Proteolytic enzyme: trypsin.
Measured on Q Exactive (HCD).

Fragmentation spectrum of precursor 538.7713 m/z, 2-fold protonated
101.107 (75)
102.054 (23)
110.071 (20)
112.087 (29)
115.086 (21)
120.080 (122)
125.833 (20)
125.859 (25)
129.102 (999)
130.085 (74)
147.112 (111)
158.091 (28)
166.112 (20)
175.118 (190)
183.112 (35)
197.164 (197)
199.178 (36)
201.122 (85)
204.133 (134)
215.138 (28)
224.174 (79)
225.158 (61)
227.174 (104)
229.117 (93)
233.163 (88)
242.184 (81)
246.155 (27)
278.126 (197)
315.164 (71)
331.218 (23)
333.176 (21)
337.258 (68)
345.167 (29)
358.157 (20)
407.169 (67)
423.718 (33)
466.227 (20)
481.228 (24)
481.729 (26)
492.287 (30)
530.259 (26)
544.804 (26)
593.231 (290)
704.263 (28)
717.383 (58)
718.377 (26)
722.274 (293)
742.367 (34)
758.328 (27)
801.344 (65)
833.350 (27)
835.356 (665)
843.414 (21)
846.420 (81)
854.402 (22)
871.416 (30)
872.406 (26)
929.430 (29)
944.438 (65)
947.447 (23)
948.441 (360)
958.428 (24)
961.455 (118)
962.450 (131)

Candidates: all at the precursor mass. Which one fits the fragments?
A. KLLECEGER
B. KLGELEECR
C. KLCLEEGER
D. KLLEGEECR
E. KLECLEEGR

Candidate D.

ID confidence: 99%
Fragment matches: y7 at 835.356; y8 at 948.441; y6 at 722.274; y5 at 593.231; y2 at 278.126; y1 at 175.118; internal LL at 227.174; b2 at 242.184; b2-H2O at 224.174; a1 at 101.107; b3-H2O at 337.258; y3 at 407.169; b2-NH3 at 225.158; internal LL-CO at 199.178; immonium R-NH3 at 112.087; y1-NH3 at 158.091; y6-H2O at 704.263; prec-NH3++ at 530.259; immonium E at 102.054